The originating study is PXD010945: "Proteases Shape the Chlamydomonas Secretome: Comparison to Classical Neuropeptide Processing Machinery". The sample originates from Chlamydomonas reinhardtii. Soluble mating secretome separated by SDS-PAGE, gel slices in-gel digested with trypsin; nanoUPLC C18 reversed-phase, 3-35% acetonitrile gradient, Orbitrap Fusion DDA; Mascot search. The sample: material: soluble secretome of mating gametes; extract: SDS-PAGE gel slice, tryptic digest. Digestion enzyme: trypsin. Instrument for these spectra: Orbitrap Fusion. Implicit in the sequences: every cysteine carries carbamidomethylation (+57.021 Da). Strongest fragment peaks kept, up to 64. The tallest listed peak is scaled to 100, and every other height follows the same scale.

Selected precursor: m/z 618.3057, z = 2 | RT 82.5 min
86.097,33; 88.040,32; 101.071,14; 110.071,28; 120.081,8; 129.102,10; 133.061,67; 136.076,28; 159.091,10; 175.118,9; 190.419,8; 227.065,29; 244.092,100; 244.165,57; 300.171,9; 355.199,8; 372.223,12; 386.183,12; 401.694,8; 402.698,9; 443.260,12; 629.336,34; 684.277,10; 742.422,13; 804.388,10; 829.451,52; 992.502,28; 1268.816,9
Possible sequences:
* DQYSLWAQPK, probability 0.99
Theoretical neutral mass: 1234.5982 Da
Precursor error: -1.1 ppm
Matched intensity: 71%
Cleavages seen: 7 of 9
Measured neutral mass: 1234.597 Da
Explained peaks:
m/z 244.165: y2
m/z 372.223: y3
m/z 443.260: y4
m/z 629.336: y5
m/z 742.422: y6
m/z 829.451: y7
m/z 244.092: b2
m/z 129.102: y1-H2O
m/z 355.199: y3-NH3
m/z 227.065: b2-NH3
m/z 88.040: a1
m/z 300.171: int LW
m/z 386.183: int WAQ
m/z 86.097: imm L/I
m/z 101.071: imm Q
m/z 136.076: imm Y
m/z 159.091: imm W